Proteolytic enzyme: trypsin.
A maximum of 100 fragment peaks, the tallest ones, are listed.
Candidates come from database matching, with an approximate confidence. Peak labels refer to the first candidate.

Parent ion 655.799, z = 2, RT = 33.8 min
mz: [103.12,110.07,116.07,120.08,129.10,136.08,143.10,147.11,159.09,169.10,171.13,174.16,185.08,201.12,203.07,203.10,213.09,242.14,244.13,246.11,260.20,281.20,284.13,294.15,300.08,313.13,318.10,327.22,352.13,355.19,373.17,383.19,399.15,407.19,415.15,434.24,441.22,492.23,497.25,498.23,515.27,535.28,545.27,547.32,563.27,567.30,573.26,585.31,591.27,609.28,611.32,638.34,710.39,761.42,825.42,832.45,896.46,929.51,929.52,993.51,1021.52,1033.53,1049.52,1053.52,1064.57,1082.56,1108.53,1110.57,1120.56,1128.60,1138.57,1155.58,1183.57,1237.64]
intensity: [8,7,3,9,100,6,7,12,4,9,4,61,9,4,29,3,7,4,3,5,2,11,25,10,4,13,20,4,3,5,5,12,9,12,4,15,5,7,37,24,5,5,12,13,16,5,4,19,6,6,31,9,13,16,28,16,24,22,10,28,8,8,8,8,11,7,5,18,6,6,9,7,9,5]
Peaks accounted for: 147.11 = y1; 294.15 = y2; 441.22 = y3; 498.23 = y4; 611.32 = y5; 710.39 = y6; 825.42 = y7; 896.46 = y8; 993.51 = y9; 497.25 = y9++; 1108.53 = y10; 203.07 = b2; 415.15 = b4; 129.10 = y1-H2O; 434.24 = y4-CH4SO; 547.32 = y5-CH4SO; 761.42 = y7-CH4SO; 832.45 = y8-CH4SO; 929.51 = y9-CH4SO; 300.08 = b3-H2O; 352.13 = int(GFM[Oxidation]); 383.19 = int(PADV); 399.15 = int(DDPA); 120.08 = imm(F)
Proposed peptides:
1. SDDPADVIGFM[Oxidation]K (0.99)
Modified residues: oxidation on M11
Molecular formula: C56H87N13O21S
Share of listed intensity explained: 51%
Bond coverage: 10 of 11
Residues the ladder does not order: S1-D2